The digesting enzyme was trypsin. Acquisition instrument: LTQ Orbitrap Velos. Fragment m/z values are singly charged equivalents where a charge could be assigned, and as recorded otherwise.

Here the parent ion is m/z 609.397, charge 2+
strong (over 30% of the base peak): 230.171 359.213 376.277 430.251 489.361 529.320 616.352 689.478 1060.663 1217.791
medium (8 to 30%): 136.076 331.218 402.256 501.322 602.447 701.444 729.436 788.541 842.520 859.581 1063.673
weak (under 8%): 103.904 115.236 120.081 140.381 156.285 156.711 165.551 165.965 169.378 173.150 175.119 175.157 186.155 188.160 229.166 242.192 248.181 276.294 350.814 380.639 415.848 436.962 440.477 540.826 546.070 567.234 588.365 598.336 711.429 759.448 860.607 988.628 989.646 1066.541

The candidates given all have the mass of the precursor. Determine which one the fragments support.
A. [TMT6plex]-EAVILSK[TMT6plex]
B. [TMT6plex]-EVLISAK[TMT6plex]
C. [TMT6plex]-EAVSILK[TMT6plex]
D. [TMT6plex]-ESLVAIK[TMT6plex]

The answer is [TMT6plex]-EAVSILK[TMT6plex], option C.

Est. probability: 0.98
Peak assignments: intact tag 230.171, a(1) 331.218, b(1) 359.213, y(1) 376.277, a(2) 402.256, b(2) 430.251, y(2) 489.361, a(3) 501.322, b(3) 529.320, b(4)-H2O 598.336, y(3) 602.447, b(4) 616.352, y(4) 689.478, a(5) 701.444, b(5)-H2O 711.429, b(5) 729.436, y(5) 788.541, b(6) 842.520, y(6) 859.581, parent 1217.791